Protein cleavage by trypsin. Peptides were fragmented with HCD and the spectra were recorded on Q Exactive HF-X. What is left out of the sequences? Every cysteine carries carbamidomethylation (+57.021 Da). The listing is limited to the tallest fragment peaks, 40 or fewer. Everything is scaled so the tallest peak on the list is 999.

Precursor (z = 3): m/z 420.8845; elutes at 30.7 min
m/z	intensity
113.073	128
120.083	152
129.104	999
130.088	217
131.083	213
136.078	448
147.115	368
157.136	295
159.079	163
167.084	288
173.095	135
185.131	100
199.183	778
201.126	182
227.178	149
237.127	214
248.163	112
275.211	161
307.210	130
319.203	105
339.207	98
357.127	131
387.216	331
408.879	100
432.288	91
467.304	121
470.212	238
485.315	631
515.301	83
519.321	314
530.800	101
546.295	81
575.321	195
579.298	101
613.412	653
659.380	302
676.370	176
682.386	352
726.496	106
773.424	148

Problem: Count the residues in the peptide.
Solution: Residue count: 11.

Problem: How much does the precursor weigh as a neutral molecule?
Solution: Subtract 1.00728 from the m/z and multiply the result by 3: 1259.632 Da.

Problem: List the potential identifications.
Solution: QMDLPTGQDKK
Certainty: confident
Next best: -

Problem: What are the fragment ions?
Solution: 129.104 is y1-18, 130.088 is y1-17, 147.115 is y1, 275.211 is y2, 357.127 is b3-18, 387.216 is y7^2+, 470.212 is b4-18, 575.321 is y5, 676.370 is y6, 773.424 is y7

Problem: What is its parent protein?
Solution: Type III restriction-modification system DNA endonuclease res (hsdR, A0A1Z5AXF8, Carnobacterium maltaromaticum), residues 398 to 408.

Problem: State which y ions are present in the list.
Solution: y1, y2, y5, y6 and y7.

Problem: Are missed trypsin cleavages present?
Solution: 1 (after K10).